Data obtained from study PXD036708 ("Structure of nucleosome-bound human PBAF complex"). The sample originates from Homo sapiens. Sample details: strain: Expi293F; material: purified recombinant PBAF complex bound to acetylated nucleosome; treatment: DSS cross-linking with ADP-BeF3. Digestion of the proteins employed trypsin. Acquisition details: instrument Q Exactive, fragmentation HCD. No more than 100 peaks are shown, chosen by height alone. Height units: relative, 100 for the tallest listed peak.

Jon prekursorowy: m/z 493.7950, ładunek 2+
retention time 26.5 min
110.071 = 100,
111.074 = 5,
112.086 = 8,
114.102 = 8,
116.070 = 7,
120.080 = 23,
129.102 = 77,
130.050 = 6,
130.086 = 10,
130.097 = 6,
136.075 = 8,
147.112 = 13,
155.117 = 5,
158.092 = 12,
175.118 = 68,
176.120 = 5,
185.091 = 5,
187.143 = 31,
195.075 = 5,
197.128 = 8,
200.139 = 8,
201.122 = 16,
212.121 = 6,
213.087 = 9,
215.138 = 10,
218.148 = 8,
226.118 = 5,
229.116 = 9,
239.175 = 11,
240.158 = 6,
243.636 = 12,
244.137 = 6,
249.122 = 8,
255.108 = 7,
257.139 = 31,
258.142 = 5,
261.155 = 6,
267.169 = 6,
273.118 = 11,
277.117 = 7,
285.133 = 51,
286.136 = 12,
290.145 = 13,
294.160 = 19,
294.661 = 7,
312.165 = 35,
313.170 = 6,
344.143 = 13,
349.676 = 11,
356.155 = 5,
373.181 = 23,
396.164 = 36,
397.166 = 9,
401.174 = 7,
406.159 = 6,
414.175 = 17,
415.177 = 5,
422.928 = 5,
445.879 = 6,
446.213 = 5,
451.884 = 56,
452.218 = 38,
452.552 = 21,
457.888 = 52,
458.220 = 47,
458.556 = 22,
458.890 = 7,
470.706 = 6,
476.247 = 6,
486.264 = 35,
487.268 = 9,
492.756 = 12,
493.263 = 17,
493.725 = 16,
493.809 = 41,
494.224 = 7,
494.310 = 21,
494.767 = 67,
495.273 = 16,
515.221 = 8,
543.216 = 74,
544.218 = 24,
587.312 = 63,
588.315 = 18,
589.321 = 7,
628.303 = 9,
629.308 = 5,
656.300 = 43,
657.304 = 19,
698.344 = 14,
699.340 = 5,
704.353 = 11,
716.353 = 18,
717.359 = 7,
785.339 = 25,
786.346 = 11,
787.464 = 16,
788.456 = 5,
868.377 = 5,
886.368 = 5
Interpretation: AKDIDLLAK
Match confidence: very low, 35%
Fragment assignments: 147.112: y1; 218.148: y2; 787.464: y7; 200.139: b2; 129.102: y1-H2O; 130.086: y1-NH3; 201.122: y2-NH3